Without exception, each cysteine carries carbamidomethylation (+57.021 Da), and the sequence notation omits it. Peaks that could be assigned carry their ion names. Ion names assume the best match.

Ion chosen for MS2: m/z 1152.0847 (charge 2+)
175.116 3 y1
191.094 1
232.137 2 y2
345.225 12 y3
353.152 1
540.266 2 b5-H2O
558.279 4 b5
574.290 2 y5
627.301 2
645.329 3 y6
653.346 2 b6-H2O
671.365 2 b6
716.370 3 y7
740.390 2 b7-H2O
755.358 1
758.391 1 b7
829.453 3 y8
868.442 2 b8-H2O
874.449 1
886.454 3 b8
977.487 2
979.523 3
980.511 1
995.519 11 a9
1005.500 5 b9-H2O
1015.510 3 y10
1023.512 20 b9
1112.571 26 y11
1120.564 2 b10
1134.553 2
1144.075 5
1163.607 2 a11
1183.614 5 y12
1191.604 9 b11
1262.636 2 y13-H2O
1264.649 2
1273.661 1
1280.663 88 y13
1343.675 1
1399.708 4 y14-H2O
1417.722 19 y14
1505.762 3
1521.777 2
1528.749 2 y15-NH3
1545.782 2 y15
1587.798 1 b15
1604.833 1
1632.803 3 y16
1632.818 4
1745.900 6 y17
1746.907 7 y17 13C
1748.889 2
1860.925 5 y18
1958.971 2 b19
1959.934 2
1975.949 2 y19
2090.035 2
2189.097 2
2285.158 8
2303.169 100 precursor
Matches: {"LTLDDLSQHPAPGELAANDIGR": "secure, 99%"}
Modifications: none
Monoisotopic mass: 2302.1553 Da
Mass error: -0.2 ppm
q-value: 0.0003
Residues whose order the peaks leave open: L1-L3, G13-E14, N18-D19

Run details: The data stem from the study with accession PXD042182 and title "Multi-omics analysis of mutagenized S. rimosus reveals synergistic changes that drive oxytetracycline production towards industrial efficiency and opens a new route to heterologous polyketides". Sample from Streptomyces rimosus subsp. rimosus. The digesting enzyme was trypsin. The mass spectrometer used for acquisition was Q Exactive HF. Fragment m/z values are singly charged equivalents where a charge could be assigned, and as recorded otherwise.